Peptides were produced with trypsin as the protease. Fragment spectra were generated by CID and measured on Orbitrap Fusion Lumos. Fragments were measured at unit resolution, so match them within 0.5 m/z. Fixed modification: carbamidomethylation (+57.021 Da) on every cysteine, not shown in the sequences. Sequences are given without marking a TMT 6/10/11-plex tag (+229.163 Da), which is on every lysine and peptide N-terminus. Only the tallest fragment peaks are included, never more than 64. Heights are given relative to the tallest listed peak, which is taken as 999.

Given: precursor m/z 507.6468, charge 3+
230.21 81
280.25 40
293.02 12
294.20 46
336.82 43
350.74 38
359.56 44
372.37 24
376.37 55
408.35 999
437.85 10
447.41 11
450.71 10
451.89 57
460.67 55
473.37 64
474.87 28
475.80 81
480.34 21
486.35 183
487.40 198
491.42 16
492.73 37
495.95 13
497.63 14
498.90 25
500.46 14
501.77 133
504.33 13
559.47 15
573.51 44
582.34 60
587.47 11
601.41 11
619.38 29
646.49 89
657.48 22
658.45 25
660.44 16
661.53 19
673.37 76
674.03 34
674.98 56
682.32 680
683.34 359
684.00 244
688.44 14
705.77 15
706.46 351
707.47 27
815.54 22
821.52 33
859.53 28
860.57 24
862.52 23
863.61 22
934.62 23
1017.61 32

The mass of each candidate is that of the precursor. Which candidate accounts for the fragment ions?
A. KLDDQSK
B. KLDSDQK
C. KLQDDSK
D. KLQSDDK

B

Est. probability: 99%
Explained peaks:
408.35 → b3(2+)
706.46 → y4
487.40 → y2-NH3
486.35 → y2-H2O
501.77 → prec-H2O(3+)
451.89 → b4(2+)
376.37 → y1
294.20 → b1(2+)
573.51 → b6(2+)
350.74 → b2(2+)
821.52 → y5
1017.61 → b5
619.38 → y3
707.47 → y4 iso1
934.62 → y6
815.54 → b3